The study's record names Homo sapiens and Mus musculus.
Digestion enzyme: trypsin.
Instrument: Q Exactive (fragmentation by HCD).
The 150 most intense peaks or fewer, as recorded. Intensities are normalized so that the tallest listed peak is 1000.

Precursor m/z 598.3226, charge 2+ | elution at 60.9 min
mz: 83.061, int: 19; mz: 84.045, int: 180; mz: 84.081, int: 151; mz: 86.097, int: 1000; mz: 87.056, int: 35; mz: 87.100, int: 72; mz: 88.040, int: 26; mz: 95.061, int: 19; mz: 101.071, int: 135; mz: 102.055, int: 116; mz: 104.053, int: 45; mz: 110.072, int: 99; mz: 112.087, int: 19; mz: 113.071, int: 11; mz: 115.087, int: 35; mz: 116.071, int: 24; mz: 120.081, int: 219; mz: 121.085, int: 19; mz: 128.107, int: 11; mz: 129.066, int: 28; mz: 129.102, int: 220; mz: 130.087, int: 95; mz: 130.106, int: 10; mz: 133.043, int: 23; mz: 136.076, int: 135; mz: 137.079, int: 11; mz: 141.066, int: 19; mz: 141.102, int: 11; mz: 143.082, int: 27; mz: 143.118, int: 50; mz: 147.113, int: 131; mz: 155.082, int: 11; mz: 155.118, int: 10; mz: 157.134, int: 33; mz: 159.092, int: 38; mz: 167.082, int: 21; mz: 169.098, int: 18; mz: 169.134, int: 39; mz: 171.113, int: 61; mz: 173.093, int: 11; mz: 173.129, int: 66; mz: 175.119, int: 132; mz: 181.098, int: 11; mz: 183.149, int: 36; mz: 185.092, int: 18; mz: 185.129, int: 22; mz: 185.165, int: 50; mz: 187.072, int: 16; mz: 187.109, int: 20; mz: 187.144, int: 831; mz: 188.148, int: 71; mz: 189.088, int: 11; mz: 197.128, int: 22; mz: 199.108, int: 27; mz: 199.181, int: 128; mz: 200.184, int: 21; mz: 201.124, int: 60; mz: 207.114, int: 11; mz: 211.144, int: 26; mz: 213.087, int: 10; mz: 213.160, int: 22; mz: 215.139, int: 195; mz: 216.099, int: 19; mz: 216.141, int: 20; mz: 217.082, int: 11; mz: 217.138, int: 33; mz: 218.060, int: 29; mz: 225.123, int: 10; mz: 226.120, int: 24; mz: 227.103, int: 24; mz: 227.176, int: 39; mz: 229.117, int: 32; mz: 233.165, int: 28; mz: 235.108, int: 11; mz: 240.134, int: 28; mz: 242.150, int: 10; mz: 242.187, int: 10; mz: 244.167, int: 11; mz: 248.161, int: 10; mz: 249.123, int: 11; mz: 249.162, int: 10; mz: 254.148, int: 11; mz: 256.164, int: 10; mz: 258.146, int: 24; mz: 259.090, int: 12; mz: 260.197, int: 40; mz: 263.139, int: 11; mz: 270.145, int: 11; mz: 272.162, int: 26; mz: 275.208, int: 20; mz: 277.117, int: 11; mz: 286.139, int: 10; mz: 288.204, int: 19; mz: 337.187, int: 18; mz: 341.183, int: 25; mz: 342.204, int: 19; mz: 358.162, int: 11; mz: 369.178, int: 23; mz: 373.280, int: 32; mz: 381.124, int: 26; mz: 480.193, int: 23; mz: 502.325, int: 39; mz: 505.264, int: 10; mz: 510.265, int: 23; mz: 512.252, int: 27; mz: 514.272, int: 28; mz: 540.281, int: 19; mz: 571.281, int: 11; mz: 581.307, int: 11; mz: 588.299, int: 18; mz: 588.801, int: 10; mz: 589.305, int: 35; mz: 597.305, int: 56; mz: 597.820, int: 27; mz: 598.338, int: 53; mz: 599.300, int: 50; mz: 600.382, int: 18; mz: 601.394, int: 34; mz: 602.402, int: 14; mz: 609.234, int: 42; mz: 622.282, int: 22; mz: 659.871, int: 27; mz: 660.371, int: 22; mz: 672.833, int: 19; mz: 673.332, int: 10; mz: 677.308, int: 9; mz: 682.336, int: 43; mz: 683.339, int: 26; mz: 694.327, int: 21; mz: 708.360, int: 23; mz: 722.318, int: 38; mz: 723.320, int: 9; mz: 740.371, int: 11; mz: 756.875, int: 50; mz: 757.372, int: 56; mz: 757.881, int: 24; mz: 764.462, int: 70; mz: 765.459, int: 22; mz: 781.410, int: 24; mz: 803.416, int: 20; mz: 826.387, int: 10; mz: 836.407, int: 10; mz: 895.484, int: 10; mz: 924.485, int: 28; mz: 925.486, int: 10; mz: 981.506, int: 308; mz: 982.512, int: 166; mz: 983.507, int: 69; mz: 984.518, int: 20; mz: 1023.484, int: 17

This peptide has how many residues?
Its length is 10 residues.

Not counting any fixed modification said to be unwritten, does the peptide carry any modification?
Yes; carbamidomethylation on C4.

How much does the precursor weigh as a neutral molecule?
Mass (neutral) 1194.631 Da, computed as (m/z − 1.00728) × 2.

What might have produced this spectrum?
{"TLGC[Carbamidomethyl]YVEILK": "confident, 99%"}

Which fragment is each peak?
147.113 y1, 260.197 y2, 373.280 y3, 502.325 y4, 601.394 y5, 764.462 y6, 924.485 y7, 981.506 y8, 215.139 b2, 272.162 b3, 694.327 b6, 129.102 y1-H2O, 130.087 y1-NH3, 242.187 y2-H2O, 197.128 b2-H2O, 254.148 b3-H2O, 187.144 a2, 244.167 a3, 143.118 internal LG-CO, 171.113 internal LG, 199.181 internal IL-CO, 201.124 internal VE-CO, 218.060 internal GC[Carbamidomethyl], 227.176 internal IL, 229.117 internal VE, 263.139 internal YV, 342.204 internal VEI, 381.124 internal GC[Carbamidomethyl]Y, 480.193 internal GC[Carbamidomethyl]YV, 505.264 internal YVEI, 84.045 E-H2O immonium, 84.081 K-NH3 immonium, 86.097 L/I immonium, 102.055 E immonium, 133.043 C(cam) immonium, 136.076 Y immonium, 87.100 L/I immonium isotope, 130.106 y1-H2O isotope, 137.079 Y immonium isotope, 188.148 a2 isotope, 200.184 internal IL-CO isotope, 216.141 b2 isotope, 602.402 y5 isotope, 765.459 y6 isotope, 925.486 y7 isotope, 982.512 y8 isotope, 983.507 y8 2nd isotope, 984.518 y8 3rd isotope

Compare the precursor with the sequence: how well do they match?
The theoretical value, m/z 598.3232, yields a relative error of -1.0 ppm.

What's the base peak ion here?
Identity of m/z 86.097: L/I immonium - the immonium ion of leucine or isoleucine.

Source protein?
C-Maf-inducing protein (CMIP, Q8IY22, Homo sapiens), residues 452 to 461.